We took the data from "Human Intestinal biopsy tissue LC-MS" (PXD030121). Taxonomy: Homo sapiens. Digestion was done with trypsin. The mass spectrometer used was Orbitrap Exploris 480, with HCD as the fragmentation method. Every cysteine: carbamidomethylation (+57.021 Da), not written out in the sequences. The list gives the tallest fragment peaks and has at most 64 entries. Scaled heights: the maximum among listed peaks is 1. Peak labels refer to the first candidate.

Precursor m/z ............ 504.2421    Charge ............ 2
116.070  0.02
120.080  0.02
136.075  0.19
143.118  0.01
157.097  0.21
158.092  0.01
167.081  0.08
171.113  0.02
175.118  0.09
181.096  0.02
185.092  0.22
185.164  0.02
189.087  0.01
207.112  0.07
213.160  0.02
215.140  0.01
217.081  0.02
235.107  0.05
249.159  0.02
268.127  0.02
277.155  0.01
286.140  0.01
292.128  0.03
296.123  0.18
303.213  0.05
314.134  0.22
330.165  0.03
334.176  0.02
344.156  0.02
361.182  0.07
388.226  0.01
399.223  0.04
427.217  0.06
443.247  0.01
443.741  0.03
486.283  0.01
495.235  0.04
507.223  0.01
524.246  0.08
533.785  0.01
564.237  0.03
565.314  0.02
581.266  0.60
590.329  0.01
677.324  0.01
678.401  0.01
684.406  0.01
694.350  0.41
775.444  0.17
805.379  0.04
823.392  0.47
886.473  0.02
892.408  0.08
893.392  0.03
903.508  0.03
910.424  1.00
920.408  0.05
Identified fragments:
175.118  y1
361.182  y3
524.246  y4
581.266  y5
694.350  y6
823.392  y7
910.424  y8
185.092  b2
314.134  b3
427.217  b4
158.092  y1-NH3
344.156  y3-NH3
507.223  y4-NH3
564.237  y5-NH3
677.324  y6-NH3
805.379  y7-H2O
892.408  y8-H2O
893.392  y8-NH3
167.081  b2-H2O
296.123  b3-H2O
157.097  a2
286.140  a3
399.223  a4
495.235  p-H2O 2+
143.118  LG-CO internal
171.113  LG internal
189.087  SE-CO internal
217.081  SE internal
330.165  SEL internal
334.176  LGY internal
136.075  Y immonium
Putative IDs:
1. PSELGYGER (0.99)
Modifications: none | Error: -2.3 ppm | Matched intensity: 85% | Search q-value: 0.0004 | Protein: Peptidyl-prolyl cis-trans isomerase FKBP2 (FKBP2, P26885) | Protein positions: 107-115 | Precursor neutral mass: 1006.470 Da